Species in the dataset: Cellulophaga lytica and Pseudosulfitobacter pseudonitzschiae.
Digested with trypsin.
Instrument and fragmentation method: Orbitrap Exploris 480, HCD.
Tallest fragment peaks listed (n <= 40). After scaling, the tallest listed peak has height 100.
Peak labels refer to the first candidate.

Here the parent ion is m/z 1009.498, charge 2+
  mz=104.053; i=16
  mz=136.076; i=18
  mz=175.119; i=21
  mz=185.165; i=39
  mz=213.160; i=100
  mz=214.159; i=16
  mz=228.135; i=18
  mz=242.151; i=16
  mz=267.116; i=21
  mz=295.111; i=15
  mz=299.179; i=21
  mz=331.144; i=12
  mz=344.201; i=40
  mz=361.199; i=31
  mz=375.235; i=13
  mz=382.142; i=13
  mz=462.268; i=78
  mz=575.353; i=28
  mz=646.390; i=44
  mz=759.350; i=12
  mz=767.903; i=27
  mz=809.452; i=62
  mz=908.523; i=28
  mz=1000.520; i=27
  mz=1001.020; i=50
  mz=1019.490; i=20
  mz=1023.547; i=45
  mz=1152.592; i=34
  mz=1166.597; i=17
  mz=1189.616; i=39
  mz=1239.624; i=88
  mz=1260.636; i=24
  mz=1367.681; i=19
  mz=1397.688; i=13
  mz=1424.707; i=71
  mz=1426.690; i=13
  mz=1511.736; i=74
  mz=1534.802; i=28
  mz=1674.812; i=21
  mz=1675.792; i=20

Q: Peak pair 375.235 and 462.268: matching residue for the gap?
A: Measured gap 87.033 versus residue mass 87.032: a match to serine (S).

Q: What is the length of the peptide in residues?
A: It contains 18 residues.

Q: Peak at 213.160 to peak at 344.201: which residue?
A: The gap amounts to 131.041; the matching residue is methionine (M) at residue mass 131.040.

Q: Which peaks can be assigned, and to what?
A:
y1	175.119
y3	375.235
y4	462.268
y5	575.353
y6	646.390
y7	809.452
y8	908.523
y9	1023.547
y10	1152.592
y11	1239.624
y12	1367.681
y13	1424.707
y14	1511.736
y15	1674.812
b2	213.160
b3	344.201
a2	185.165
MY-CO internal	267.116
MY internal	295.111
MYS internal	382.142
immonium M	104.053
immonium Y	136.076

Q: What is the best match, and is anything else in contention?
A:
1. VLMYSGQSEDVYAISSIR	almost certain
Probably mixed in: YPDVFHAAVANSAVTDWR, charge 2, m/z 1009.99; its peaks: y2 361.199, b6 759.350, y9 1019.490, y12 1260.636, y13 1397.688